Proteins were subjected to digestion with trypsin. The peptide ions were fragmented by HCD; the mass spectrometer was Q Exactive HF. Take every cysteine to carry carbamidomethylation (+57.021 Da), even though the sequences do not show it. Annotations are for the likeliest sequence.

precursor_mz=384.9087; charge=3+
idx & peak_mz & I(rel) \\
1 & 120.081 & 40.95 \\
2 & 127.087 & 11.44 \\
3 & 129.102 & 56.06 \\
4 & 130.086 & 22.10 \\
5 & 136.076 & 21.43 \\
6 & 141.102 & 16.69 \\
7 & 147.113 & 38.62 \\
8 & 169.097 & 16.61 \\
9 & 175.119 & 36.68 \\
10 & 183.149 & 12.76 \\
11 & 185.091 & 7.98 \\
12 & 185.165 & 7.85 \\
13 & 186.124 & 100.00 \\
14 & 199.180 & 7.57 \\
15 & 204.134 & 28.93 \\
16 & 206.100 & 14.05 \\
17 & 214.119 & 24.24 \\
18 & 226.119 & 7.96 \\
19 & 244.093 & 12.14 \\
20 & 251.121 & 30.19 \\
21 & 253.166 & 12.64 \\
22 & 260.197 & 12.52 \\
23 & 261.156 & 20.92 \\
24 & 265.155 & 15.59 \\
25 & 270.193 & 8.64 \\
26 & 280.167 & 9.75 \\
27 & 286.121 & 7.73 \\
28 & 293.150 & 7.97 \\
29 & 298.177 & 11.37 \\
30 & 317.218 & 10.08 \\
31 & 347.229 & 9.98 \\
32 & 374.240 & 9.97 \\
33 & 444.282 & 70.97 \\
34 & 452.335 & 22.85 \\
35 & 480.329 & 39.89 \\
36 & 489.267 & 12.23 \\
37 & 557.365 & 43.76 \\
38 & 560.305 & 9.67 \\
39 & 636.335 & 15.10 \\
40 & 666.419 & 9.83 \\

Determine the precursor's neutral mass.
Neutral mass = 3 × (m/z − 1.00728) = 1151.704 Da.

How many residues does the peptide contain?
Number of residues: 10.

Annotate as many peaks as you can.
b2-NH3^2 at 127.087, y1-H2O at 129.102, y1-NH3 at 130.086, y1 at 147.113, b3-H2O^2 at 175.119, y2-H2O at 186.124, y2 at 204.134, b2-NH3 at 253.166, b2 at 270.193, y3 at 317.218, a4 at 452.335, b4 at 480.329, y5 at 560.305

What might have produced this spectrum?
IRPIINEIGK - near certain

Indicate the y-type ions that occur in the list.
y1, y2, y3 and y5.

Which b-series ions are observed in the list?
b2 and b4.

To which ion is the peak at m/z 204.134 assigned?
Peak m/z 204.134 -> y2: the last 2 residues (GK), charge 1+.

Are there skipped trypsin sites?
None were missed.